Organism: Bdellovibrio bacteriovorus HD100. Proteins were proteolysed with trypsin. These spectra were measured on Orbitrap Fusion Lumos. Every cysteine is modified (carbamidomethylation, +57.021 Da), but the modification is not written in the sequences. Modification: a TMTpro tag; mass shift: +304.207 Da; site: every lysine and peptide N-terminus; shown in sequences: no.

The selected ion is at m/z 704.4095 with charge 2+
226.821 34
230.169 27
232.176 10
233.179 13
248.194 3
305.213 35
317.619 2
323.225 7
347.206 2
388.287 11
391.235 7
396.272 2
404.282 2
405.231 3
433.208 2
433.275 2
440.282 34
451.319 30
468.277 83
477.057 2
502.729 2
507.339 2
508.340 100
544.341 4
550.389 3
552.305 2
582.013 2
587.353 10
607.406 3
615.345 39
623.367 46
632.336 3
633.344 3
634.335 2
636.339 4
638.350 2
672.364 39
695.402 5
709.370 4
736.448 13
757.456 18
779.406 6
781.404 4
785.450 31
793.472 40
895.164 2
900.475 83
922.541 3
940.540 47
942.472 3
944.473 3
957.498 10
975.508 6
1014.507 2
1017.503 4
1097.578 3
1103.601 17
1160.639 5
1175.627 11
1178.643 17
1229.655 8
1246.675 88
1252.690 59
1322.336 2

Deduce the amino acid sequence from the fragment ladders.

Precursor m/z = 704.4095, charge = 2+, neutral mass = 1406.804 Da.

The y ladder begins at 19.018 (water plus a proton) and is read from the C-terminus:
y1 451.319: +432.301 = K(+304.21)
y2 508.340: +57.021 = G
y3 623.367: +115.027 = D
y4 736.448: +113.081 = L/I
y5 793.472: +57.024 = G
y6 940.540: +147.068 = F
The whole peptide (MH+) lies 467.27 above the last y ion, matching Y with the terminal +304.21

We read the b series from the N-terminus, starting from a proton (1.007):
b1 468.277: +467.270 = Y with the terminal +304.21
b2 615.345: +147.068 = F
b3 672.364: +57.019 = G
b4 785.450: +113.086 = L/I
b5 900.475: +115.025 = D
b6 957.498: +57.023 = G
Subtract the last b ion from the whole peptide (MH+, less water): 432.30 = K(+304.21)

The peptide comes out as YFGIDGK, calculated mass 1406.805 Da. The ladders do not distinguish L from I.

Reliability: 85%
Alternatives: YFGLDGK 15%
Assignments (first sequence): y2 at 508.340 | b1 at 468.277 | b5 at 900.475 | y6 at 940.540 | y3 at 623.367 | y5 at 793.472 | b2 at 615.345 | b3 at 672.364 | intact tag at 305.213 | a1 at 440.282 | b4 at 785.450 | y1 at 451.319 | a4 at 757.456 | y4 at 736.448 | b6 at 957.498 | a2 at 587.353 | prec-H2O++ at 695.402 | internal FGID at 433.208